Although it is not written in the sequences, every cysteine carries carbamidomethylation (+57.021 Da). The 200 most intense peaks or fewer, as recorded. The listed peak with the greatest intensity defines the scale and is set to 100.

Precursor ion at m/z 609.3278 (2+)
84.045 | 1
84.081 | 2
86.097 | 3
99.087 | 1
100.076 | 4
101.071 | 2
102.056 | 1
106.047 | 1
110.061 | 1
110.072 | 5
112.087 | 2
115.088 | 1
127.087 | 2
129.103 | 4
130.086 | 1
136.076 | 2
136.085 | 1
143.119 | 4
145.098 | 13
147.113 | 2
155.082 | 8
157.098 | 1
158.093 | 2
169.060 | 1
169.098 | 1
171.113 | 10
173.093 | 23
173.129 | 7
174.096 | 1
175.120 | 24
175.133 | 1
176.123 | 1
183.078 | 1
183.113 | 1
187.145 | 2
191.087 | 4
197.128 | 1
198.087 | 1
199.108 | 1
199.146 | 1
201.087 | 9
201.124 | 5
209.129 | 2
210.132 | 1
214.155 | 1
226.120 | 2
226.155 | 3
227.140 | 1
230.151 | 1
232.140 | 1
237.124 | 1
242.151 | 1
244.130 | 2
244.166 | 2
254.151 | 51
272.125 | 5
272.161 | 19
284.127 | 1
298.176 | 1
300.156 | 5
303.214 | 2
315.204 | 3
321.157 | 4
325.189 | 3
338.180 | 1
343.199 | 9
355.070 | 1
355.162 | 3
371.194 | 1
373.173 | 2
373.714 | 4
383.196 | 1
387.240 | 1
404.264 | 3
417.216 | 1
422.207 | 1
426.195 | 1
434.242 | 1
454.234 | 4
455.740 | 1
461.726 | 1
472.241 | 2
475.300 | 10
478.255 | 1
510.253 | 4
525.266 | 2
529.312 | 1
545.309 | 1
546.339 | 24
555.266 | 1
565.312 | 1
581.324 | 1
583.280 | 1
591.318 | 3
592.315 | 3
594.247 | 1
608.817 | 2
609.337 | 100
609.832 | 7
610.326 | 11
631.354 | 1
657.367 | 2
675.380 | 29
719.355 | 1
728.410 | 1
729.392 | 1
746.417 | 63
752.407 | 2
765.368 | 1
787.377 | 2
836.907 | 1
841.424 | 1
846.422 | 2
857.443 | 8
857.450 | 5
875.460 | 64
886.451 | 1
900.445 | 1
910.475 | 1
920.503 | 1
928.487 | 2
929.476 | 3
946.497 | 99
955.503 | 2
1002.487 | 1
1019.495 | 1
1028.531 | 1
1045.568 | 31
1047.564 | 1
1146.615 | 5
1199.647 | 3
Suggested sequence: ATVAEAEAATKR (almost certain, 99%)
Mods: none
Elemental formula: C50H88N16O19
Precursor mass error: -0.1 ppm
Intensity explained: 71%
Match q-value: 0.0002
From protein: Large ribosomal subunit protein bL17 (rplQ, A0ABY3Z470)
Species: Streptomyces rimosus
Residues whose order the peaks leave open: none
Peak annotations:
84.05  imm. E-H2O
84.08  imm. K-NH3
102.06  imm. E
112.09  imm. R-NH3
143.12  int(VA-CO)
145.10  a2
155.08  b2-H2O
158.09  y1-NH3
171.11  int(VA)
173.09  b2
173.13  int(TV-CO)
174.10  b2+i
175.12  y1
176.12  y1+i
183.08  int(AE-H2O)
183.11  int(TV-H2O)
201.09  int(AE)
201.12  int(TV)
226.12  int(AAT-H2O)
230.15  int(TK)
244.13  int(AAT)
244.17  a3
254.15  b3-H2O
272.13  int(AEA)
272.16  b3
300.16  int(VAE)
303.21  y2
315.20  a4
325.19  b4-H2O
343.20  b4
371.19  int(VAEA)
373.17  int(EAAT)
373.71  y7²⁺
387.24  y3-NH3
404.26  y3
454.23  b5-H2O
472.24  b5
475.30  y4
525.27  b6-H2O
529.31  y5-NH3
546.34  y5
657.37  y6-H2O
675.38  y6
728.41  y7-H2O
729.39  y7-NH3
746.42  y7
857.45  y8-H2O
875.46  y8
928.49  y9-H2O
929.48  y9-NH3
946.50  y9
1045.57  y10
1146.62  y11

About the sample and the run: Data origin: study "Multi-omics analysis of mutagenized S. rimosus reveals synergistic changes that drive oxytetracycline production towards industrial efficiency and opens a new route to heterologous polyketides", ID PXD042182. Species of origin: Streptomyces rimosus subsp. rimosus. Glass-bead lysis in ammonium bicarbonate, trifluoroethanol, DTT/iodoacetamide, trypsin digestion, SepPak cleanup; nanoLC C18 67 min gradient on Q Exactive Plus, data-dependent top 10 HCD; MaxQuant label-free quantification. Experimental condition: material: cells. Digest: trypsin. Charge deconvolution was applied to those fragments whose charge was readable.